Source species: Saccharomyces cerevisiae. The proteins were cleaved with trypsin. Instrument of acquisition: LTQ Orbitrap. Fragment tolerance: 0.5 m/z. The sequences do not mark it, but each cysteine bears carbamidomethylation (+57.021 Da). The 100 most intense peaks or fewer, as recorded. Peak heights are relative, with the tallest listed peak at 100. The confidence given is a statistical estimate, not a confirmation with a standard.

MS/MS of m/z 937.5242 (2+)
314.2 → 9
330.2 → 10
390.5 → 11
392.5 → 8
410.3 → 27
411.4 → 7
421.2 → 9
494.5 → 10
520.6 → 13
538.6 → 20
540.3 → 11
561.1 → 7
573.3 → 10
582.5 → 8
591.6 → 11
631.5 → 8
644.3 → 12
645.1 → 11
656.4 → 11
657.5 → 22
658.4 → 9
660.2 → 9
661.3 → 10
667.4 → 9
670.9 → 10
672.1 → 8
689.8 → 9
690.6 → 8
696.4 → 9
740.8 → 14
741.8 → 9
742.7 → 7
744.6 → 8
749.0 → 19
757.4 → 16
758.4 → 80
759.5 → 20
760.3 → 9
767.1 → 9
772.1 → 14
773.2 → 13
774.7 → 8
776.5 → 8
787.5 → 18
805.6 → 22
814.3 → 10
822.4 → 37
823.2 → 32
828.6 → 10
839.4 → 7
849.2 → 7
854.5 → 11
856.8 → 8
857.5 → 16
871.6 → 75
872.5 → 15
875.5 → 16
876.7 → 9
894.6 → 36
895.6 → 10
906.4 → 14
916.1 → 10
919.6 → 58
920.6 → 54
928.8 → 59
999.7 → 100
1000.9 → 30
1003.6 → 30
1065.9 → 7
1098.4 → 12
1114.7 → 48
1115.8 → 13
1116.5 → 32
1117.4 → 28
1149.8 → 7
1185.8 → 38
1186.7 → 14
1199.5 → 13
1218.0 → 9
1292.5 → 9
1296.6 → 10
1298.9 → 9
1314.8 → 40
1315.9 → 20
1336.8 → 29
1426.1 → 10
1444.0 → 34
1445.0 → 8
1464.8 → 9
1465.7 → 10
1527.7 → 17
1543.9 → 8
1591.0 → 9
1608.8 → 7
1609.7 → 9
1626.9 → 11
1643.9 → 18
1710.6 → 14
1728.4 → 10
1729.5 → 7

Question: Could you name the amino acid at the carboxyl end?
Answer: Lysine, K.

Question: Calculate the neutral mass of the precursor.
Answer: 1873.034 Da = 2 × (m/z − 1.00728).

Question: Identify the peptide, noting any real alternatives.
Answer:
1. MVTVEEADK(+6.02)ITLQSGLK(+6.02) (prob. 99%)

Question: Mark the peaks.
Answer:
ion	m/z
b3-H2O	314.2
y4	410.3
y4 iso1	411.4
a6	661.3
y14++	772.1
b14++	776.5
y15++	822.4
b8-H2O	857.5
b8	875.5
b8 iso1	876.7
p-H2O++	928.8
y9	999.7
y10	1114.7
y10 iso1	1115.8
y11	1185.8
y11 iso1	1186.7
y12	1314.8
y12 iso1	1315.9
b12	1336.8
y13	1444.0
y13 iso1	1445.0
b13	1464.8
b15	1608.8
b15 iso1	1609.7
y15	1643.9